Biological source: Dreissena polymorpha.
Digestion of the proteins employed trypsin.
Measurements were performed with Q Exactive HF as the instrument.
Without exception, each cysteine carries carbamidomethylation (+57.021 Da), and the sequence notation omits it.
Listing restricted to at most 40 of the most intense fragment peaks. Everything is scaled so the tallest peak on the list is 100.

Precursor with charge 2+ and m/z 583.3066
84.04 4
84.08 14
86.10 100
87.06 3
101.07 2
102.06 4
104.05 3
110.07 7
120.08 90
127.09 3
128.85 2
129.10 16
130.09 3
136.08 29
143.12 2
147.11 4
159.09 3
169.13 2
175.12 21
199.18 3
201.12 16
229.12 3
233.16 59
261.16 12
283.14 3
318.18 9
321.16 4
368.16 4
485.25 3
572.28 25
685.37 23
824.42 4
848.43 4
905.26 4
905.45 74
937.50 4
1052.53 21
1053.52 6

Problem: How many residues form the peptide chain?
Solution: It has 9 residues.

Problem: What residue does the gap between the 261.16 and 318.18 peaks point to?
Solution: The gap amounts to 57.02; the matching residue is glycine (G) at residue mass 57.02.

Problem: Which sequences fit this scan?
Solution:
1. LFGYLSFYR	confident

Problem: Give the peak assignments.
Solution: 86.10 -> imm(L/I), 120.08 -> imm(F), 136.08 -> imm(Y), 175.12 -> y1, 201.12 -> int LS, 233.16 -> a2, 261.16 -> b2, 318.18 -> b3, 321.16 -> y2-NH3, 368.16 -> int FGY, 485.25 -> y3, 572.28 -> y4, 685.37 -> y5, 848.43 -> y6, 905.45 -> y7, 1052.53 -> y8